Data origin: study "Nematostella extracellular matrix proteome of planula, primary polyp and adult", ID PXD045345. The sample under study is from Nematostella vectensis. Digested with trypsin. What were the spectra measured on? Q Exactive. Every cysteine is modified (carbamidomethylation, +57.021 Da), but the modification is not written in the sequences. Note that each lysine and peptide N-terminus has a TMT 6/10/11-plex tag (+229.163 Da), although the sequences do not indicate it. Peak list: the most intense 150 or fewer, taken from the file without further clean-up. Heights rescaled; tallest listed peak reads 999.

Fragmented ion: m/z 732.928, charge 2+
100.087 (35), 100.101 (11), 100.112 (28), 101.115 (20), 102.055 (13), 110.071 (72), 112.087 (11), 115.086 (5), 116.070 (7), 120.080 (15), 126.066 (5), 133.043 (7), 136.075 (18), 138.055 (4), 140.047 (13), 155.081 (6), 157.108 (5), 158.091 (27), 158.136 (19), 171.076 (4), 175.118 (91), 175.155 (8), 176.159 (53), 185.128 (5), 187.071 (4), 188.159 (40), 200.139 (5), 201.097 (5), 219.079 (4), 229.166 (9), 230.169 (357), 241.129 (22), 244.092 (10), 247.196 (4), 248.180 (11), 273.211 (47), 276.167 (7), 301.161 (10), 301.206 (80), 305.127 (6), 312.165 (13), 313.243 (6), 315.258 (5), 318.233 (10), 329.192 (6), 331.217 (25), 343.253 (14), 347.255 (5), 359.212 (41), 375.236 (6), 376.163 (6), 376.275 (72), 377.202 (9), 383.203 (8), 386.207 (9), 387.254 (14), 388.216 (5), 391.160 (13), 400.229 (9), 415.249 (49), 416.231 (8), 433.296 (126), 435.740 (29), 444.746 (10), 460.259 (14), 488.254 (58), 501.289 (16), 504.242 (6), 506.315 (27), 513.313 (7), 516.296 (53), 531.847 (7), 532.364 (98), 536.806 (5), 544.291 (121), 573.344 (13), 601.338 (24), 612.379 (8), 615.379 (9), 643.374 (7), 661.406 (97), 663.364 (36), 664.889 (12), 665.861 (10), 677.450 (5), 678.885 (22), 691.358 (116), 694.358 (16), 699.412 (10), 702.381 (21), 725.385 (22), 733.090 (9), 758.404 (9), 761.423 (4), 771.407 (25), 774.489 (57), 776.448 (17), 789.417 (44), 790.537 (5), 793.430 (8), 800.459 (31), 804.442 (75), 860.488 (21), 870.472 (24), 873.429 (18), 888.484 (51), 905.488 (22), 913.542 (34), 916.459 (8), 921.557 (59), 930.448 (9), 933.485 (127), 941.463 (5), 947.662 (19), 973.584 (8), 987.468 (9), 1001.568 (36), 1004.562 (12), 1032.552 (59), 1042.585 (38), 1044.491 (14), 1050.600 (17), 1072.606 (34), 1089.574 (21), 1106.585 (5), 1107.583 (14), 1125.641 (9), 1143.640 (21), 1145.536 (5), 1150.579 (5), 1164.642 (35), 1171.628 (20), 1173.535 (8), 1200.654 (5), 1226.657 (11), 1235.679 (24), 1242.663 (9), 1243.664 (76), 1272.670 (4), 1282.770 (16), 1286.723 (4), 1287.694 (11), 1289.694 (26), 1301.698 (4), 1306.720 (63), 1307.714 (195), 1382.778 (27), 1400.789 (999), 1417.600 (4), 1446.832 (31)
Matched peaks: 376.275 (y1+ +K); 433.296 (y2+ +G); 532.364 (y3+ +V); 661.406 (y4+ +E); 774.489 (y5+ +I); 921.557 (y6+ +F); 1050.600 (y7+ +E); 1164.642 (y8+ +N); 301.206 (b1+ +A); 415.249 (b2+ +N); 544.291 (b3+ +E); 691.358 (b4+ +F); 804.442 (b5+ +I); 933.485 (b6+ +E); 1032.552 (b7+ +V); 1089.574 (b8+ +G); 916.459 (b6-NH3+); 273.211 (a1+); 387.254 (a2+); 516.296 (a3+); 663.364 (a4+); 776.448 (a5+); 905.488 (a6+); 1004.562 (a7+); 391.160 (int(NEF)); 504.242 (int(NEFI)); 102.055 (immonium E); 120.080 (immonium F); 230.169 (intact tag)
Plausible peptides: {"ANEFIEVGK": "confident, 99%"}
Elemental formula: C61[13C]8H111N13[15N]2O19
Calculated mass: 1463.8390 Da
Explained intensity: 36%
Cleavages seen: 8 of 8
Organism: Nematostella vectensis